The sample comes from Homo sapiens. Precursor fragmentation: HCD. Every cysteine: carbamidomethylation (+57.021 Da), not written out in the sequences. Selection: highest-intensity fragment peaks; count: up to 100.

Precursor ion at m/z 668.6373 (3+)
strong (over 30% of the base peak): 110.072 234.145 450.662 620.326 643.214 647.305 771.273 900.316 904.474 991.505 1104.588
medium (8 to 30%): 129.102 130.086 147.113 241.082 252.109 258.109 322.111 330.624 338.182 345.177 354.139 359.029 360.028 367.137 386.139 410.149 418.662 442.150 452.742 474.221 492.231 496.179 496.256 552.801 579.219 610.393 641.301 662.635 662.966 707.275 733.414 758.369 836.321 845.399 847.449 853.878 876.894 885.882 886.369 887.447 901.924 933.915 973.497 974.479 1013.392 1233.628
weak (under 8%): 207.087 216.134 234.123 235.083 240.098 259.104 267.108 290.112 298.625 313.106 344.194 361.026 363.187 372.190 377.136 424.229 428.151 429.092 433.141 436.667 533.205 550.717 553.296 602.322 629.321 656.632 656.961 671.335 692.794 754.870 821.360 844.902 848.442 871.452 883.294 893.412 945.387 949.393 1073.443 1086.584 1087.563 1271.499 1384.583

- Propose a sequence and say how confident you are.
  HNDEM[Oxidation]QELSGNIKEESK
Probability: 0.99

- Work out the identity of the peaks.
  y1 (147.113) | y2 (234.145) | y3 (363.187) | y4 (492.231) | y5 (620.326) | y6 (733.414) | y7 (847.449) | y7++ (424.229) | y8 (904.474) | y8++ (452.742) | y9 (991.505) | y9++ (496.256) | y10 (1104.588) | y10++ (552.801) | y11 (1233.628) | y13++ (754.870) | y15++ (876.894) | y16++ (933.915) | b2 (252.109) | b3 (367.137) | b4 (496.179) | b5 (643.214) | b5++ (322.111) | b6 (771.273) | b6++ (386.139) | b7 (900.316) | b7++ (450.662) | b8 (1013.392) | b9++ (550.717) | b11 (1271.499) | b12 (1384.583) | b12++ (692.794) | b14++ (821.360) | b15++ (885.882) | y1-H2O (129.102) | y1-NH3 (130.086) | y2-H2O (216.134) | y3-H2O (345.177) | y4-H2O (474.221) | y5-H2O (602.322) | y8-NH3 (887.447) | y9-H2O (973.497) | y9-NH3 (974.479) | y10-H2O (1086.584) | y10-NH3 (1087.563) | y15-CH4SO++ (844.902) | y16-CH4SO++ (901.924) | b2-NH3 (235.083) | b5-CH4SO (579.219) | b5-H2O++ (313.106) | b6-CH4SO (707.275) | b6-H2O++ (377.136) | b7-CH4SO (836.321) | b7-NH3 (883.294) | b7-NH3++ (442.150) | precursor-CH4SO+++ (647.305) | precursor-H2O+++ (662.635) | precursor-NH3+++ (662.966) | QE-H2O internal (240.098) | QE internal (258.109) | SGN internal (259.104) | LSGN internal (372.190) | imm(H) (110.072) | y15-CH4SO++ 13C (845.399)

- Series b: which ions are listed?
  b2, b3, b4, b5, b6, b7, b8, b9, b11, b12, b14 and b15.

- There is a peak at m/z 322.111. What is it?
  For m/z 322.111, the assignment is b5++: the first 5 residues (HNDEM), charge 2+.

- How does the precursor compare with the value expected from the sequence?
  Calc. m/z 668.6373, error -0.1 ppm.

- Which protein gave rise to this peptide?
  Coiled-coil domain-containing protein 102B (CCDC102B, Q68D86), residues 320 to 336.